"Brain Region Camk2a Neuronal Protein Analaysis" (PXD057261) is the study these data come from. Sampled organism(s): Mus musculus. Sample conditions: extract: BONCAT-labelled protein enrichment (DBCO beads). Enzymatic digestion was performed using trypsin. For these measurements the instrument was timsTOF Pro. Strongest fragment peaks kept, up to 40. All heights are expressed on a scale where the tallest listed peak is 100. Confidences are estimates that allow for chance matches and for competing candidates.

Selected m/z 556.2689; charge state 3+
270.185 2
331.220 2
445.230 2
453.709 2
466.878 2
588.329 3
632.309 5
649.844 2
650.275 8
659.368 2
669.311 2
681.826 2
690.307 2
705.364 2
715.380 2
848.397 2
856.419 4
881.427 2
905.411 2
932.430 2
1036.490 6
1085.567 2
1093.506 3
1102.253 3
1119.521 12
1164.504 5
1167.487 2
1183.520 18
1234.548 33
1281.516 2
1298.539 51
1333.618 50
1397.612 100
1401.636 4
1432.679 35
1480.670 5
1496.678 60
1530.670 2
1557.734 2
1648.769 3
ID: GLVVDM(ox)NGFEEERR [90%]
Chemical formula: C69H111N21O25S
Calculated monoisotopic mass: 1665.7781 Da
Mass error: +4.1 ppm
Bonds covered: 6 of 13
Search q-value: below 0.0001
Protein match: Alanine--tRNA ligase, cytoplasmic (Aars1, Q8BGQ7)
Measured neutral mass: 1665.785 Da
Order taken from the database: G1-L2, N7-E12
Ion assignments: 270.19 b3+, 331.22 y2+, 690.31 y11-H2O++, 848.40 y6-NH3+, 905.41 y7-NH3+, 932.43 b9-NH3+, 1036.49 y8+, 1119.52 y9-CH4SO+, 1183.52 y9+, 1234.55 y10-CH4SO+, 1281.52 y10-NH3+, 1298.54 y10+, 1333.62 y11-CH4SO+, 1397.61 y11+, 1432.68 y12-CH4SO+, 1496.68 y12+